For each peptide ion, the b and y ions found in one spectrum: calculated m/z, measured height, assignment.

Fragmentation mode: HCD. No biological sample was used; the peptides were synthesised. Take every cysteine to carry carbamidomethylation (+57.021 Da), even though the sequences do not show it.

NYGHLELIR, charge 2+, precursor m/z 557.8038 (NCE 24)
175.119 17 y1
278.114 32 b2
288.203 5 y2
335.135 9 b3
390.740 36 y6++
401.287 12 y3
419.251 85 y7++
472.194 23 b4
500.782 56 y8++
530.330 28 y4
585.278 12 b5
643.414 50 y5
714.321 8 b6
780.473 31 y6
827.405 6 b7
837.494 100 y7
940.489 9 b8
1000.557 2 y8

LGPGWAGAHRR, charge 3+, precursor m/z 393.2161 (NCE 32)
171.113 6 b2
175.119 18 y1
298.672 4 y5++
334.191 15 y6++
427.231 24 y7++
455.741 100 y8++
468.279 1 y3
504.268 39 y9++
511.266 2 b5
532.779 74 y10++
596.338 3 y5
667.375 5 y6
910.475 2 y8

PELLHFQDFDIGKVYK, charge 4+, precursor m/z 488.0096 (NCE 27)
147.113 14 y1
227.103 18 b2
295.668 18 b5++
297.684 14 y5++
310.176 14 y2
340.187 9 b3
354.226 91 y6++
369.203 5 b6++
409.245 14 y3
433.232 9 b7++
453.271 9 b4
453.903 9 y11+++
485.274 14 y8++
490.745 45 b8++
499.589 14 y12+++
542.787 9 y9++
547.287 5 b14+++
564.280 5 b9++
574.979 27 y14+++
590.330 18 b5
594.361 50 y5
606.817 9 y10++
617.993 23 y15+++
621.793 100 b10++
680.351 14 y11++
707.445 9 y6
748.880 5 y12++
822.472 5 y7

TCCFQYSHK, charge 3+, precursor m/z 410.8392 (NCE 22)
147.113 8 y1
262.086 19 b2
267.637 7 y4++
284.172 8 y2
331.666 1 y5++
371.204 28 y3
422.116 16 b3
485.216 95 y7++
534.267 58 y4
542.702 3 b8++
565.231 100 y8++
569.185 14 b4
662.326 10 y5
697.243 6 b5
809.394 7 y6

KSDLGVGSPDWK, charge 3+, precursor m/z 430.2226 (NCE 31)
147.113 26 y1
216.134 6 b2
273.140 50 y4++
316.656 4 y5++
331.161 12 b3
333.192 84 y2
444.245 13 b4
448.219 15 y3
501.267 100 b5
545.272 79 y4
571.777 3 b11++
580.783 9 y11++
600.335 20 b6
632.304 15 y5
657.357 18 b7
689.325 60 y6
744.389 2 b8
788.394 3 y7

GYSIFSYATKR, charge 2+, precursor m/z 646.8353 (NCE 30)
175.119 8 y1
221.092 17 b2
303.214 2 y2
308.124 35 b3
363.201 2 y6++
404.262 5 y3
421.208 3 b4
436.735 15 y7++
475.299 12 y4
493.277 12 y8++
536.793 26 y9++
618.325 9 y10++
638.362 21 y5
725.394 58 y6
872.462 100 y7
985.547 14 y8
1072.579 26 y9

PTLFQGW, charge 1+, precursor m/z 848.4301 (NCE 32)
199.108 49 b2
205.097 33 y1
262.119 11 y2
312.192 100 b3
390.177 27 y3
459.260 47 b4
537.246 12 y4
587.319 32 b5
644.340 9 b6
650.330 4 y5

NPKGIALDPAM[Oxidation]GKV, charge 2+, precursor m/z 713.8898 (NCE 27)
212.103 9 b2
303.203 9 y3
340.198 17 b3
397.219 11 b4
450.238 6 y4
510.303 20 b5
581.341 11 b6
608.342 77 y12++
618.328 100 y6
655.350 11 b13++
656.868 31 y13++
694.425 14 b7
733.355 14 y7
809.452 63 b8
846.439 11 y8
917.476 26 y9
977.541 6 b10
1030.560 9 y10
1087.582 37 y11
1124.577 6 b11
1215.677 6 y12

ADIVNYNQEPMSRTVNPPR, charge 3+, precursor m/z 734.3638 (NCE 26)
187.071 2 b2
300.155 29 b3
399.224 9 b4
483.267 1 y4
513.267 3 b5
577.809 21 y10++
642.330 13 y11++
676.330 5 b6
706.359 11 y12++
763.381 46 y13++
844.912 43 y14++
901.934 100 y15++
951.468 42 y16++
1008.010 4 y17++

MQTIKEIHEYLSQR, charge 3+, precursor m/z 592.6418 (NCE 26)
175.119 3 y1
260.106 27 b2
361.154 7 b3
390.210 8 y3
466.733 12 y7++
491.263 15 b8++
503.294 11 y4
523.275 22 y8++
555.784 16 b9++
587.796 7 y9++
637.316 4 b10++
651.844 26 y10++
666.357 23 y5
693.858 3 b11++
708.386 20 y11++
731.376 9 b6
758.910 100 y12++
795.400 26 y6
822.939 14 y13++
844.460 4 b7
932.458 7 y7
1045.542 3 y8
1174.585 3 y9